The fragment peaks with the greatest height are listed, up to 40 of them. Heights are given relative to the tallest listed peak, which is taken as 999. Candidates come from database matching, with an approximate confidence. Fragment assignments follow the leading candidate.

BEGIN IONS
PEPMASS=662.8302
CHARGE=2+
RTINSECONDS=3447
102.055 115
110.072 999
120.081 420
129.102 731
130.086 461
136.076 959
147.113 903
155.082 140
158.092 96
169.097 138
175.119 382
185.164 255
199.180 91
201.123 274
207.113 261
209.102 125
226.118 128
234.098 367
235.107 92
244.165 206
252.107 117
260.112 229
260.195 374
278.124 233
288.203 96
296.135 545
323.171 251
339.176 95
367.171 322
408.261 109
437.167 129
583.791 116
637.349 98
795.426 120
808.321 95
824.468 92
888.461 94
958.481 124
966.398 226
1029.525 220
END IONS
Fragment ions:
147.113 y_1
260.195 y_2
637.349 y_5
795.426 y_7
958.481 y_8
1029.525 y_9
583.791 y_10++
296.135 b_3
367.171 b_4
966.398 b_9
129.102 y_1-H2O
130.086 y_1-NH3
278.124 b_3-H2O
339.176 a_4
207.113 internal-AY-CO
209.102 internal-HA
235.107 internal-AY
437.167 internal-SAYD
110.072 immonium H
136.076 immonium Y
First choice: GTHAYSAYDVIK (prob. 0.99)
Monoisotopic mass: 1323.6459 Da
Precursor mass error: -0.1 ppm
Neutral mass: 1323.646 Da
Cleavage: one end was not made by the enzyme
Order not shown by the fragments: G1-T2, S6-A7, Y8-D9

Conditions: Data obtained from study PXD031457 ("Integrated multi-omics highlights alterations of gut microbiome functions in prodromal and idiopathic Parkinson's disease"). The enzyme used for digestion was trypsin. The mass spectrometer used for acquisition was Q Exactive HF.